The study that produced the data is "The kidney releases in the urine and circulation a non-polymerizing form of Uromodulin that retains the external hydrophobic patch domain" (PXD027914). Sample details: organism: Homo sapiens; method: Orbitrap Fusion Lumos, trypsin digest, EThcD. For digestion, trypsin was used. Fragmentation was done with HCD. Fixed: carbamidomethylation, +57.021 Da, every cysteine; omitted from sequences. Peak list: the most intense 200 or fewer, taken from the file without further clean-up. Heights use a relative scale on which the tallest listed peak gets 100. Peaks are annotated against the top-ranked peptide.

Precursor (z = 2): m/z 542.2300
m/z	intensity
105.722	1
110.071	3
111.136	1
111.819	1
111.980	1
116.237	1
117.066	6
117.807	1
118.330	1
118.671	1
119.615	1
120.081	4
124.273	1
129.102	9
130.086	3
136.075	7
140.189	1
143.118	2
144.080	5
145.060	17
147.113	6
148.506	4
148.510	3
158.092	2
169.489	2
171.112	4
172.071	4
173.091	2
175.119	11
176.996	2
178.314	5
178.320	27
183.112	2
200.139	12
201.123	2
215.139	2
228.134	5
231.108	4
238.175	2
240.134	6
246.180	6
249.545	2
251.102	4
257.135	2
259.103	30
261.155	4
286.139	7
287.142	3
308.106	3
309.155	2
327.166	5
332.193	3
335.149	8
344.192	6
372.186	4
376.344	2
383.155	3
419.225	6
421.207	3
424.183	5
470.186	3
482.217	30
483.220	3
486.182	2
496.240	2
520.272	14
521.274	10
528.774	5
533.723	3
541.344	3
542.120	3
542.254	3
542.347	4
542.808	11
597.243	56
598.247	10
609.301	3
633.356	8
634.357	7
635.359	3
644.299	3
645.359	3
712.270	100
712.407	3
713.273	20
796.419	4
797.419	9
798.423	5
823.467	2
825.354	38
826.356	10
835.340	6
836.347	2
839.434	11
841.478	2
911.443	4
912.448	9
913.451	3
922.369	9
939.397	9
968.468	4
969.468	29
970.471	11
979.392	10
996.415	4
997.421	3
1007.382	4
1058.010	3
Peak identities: 175.119 -> y1 +R | 335.149 -> y2 +C | 482.217 -> y3 +F | 597.243 -> y4 +D | 712.270 -> y5 +D | 825.354 -> y6 +L | 939.397 -> y7 +N | 996.415 -> y8 +G | 145.060 -> b2 +SG | 259.103 -> b3 +N | 372.186 -> b4 +L | 158.092 -> y1-NH3 | 922.369 -> y7-NH3 | 979.392 -> y8-NH3 | 470.186 -> b5-NH3 | 117.066 -> a2 | 231.108 -> a3 | 344.192 -> a4 | 172.071 -> int. GN | 200.139 -> int. NL-CO | 228.134 -> int. NL | 308.106 -> int. FC | 120.081 -> immonium F | 483.220 -> y3 isotope | 598.247 -> y4 isotope | 713.273 -> y5 isotope | 826.356 -> y6 isotope | 997.421 -> y8 isotope
Call: SGNLDDFCR
Probability correct: 75%
Next best: SGNIDDFCR (confidence 25%)
These differ only by I and L, which have the same mass.
Precursor neutral mass: 1082.445 Da
Further peaks fit a co-eluting peptide: IGDYITSAGGK (2+, m/z 541.28): 147.113 -> y1 | 171.112 -> b2 | 261.155 -> y3 | 286.139 -> b3 | 332.193 -> y4 | 419.225 -> y5 | 520.272 -> y6 | 633.356 -> y7 | 796.419 -> y8 | 911.443 -> y9 | 968.468 -> y10